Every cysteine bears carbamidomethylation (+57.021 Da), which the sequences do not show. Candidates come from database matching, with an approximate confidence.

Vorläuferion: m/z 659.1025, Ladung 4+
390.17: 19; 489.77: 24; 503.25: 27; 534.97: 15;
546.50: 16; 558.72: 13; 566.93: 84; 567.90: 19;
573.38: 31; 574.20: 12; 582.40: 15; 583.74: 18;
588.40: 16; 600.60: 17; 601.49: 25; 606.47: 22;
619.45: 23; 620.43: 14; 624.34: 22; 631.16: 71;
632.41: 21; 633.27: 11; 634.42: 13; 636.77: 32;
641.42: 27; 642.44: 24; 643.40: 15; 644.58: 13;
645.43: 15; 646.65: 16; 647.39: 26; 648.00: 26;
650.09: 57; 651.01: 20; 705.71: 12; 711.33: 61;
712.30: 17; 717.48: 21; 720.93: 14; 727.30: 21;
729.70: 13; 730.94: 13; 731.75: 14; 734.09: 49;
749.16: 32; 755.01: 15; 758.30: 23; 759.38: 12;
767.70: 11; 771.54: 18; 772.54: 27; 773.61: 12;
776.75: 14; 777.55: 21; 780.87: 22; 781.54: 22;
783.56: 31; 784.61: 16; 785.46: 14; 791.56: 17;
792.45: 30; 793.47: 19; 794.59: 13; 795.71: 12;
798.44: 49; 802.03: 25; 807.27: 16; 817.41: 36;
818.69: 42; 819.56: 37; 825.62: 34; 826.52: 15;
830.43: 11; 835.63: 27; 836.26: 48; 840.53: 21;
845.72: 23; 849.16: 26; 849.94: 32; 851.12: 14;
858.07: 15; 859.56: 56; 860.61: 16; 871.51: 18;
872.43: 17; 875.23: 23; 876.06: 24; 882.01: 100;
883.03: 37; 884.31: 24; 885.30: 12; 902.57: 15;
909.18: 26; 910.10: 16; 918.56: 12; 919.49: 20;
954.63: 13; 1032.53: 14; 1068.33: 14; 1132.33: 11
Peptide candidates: {"KIEEVEGVLAVHEFHVWQLAGSR": "almost certain"}
Mods: none | Calculated monoisotopic mass: 2632.3762 Da | Error: +1.8 ppm | Share of listed intensity explained: 25% | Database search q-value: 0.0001 | Precursor neutral mass: 2632.381 Da | Order not fixed by the main ion series: K1-I2, E4-V8, H12-E13, F14-H15, A20-R23
Assigned peaks:
390.17: y_4
503.25: y_5
534.97: b_10^2+
573.38: b_15^3+
631.16: y_6
711.33: b_18^3+ or b_6-NH3
717.48: b_13^2+
734.09: y_12^2+
783.56: y_13^2+
798.44: y_21^3+
817.41: y_7
818.69: y_14^2+
859.56: b_15^2+
884.31: b_8
885.30: b_8 iso1
909.18: b_16^2+
1132.33: y_20^2+

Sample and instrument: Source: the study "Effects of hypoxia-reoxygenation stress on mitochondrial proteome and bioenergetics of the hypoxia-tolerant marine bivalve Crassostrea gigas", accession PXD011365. The sample originates from Magallana gigas. The sample: material: gill mitochondria; extract: phosphoprotein-enriched mitochondrial proteins. Digested with trypsin. The fragment scans are low resolution (about ±0.5 m/z).